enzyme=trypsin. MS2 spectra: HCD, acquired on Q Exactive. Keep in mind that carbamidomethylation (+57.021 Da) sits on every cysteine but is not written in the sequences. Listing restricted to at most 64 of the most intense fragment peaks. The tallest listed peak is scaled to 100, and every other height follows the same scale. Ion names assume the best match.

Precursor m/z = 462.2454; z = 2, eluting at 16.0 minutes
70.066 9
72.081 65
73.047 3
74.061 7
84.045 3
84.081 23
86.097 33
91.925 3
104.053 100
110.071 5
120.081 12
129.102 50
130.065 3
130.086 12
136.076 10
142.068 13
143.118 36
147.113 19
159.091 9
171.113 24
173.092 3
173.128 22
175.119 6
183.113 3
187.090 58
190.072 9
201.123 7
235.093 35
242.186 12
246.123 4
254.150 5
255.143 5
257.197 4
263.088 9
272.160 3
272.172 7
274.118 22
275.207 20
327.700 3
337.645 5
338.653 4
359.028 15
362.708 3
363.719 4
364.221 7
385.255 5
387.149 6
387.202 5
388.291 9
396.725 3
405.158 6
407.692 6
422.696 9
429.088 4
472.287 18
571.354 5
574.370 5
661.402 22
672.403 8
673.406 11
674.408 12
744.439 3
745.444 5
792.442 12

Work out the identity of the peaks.
mz,ion
84.081,K-NH3 immonium
86.097,L/I immonium
104.053,M immonium
129.102,y1-H2O
130.086,y1-NH3
147.113,y1
159.091,W immonium
235.093,a2
257.197,y2-H2O
263.088,b2
275.207,y2
387.149,internal-MSW-H2O
387.202,internal-SWL
388.291,y3
396.725,y6 2+
405.158,internal-MSW
574.370,y4
661.402,y5
792.442,y6

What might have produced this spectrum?
MMSWLKK
Estimated confidence: confident

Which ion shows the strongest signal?
The identity of the m/z 104.053 peak is M immonium: the immonium ion of methionine.